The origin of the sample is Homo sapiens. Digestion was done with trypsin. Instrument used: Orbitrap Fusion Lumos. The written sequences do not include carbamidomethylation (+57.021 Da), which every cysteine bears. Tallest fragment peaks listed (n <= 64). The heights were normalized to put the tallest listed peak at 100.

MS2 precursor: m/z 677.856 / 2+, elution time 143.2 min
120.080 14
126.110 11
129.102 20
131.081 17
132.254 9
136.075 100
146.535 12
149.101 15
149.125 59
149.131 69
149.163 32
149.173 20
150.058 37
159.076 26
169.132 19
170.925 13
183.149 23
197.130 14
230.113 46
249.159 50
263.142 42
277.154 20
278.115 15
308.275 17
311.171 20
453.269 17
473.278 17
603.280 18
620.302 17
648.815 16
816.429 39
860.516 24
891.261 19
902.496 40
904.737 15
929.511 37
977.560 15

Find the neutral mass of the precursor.
M = (m/z − 1.00728) × 2 = 1353.697 Da.

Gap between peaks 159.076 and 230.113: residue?
A gap of 71.037 fits alanine (A), residue mass 71.037.

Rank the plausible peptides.
1) SAAIYNPVIYIM (confidence 99%)

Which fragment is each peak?
a_2+ 131.081 | Y immonium 136.075 | y_1+ 150.058 | b_2+ 159.076 | b_3+ 230.113 | y_2+ 263.142 | NPV internal 311.171 | b_6-NH3+ 603.280 | b_6+ 620.302 | b_8+ 816.429 | b_9+ 929.511

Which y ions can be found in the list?
y1 and y2.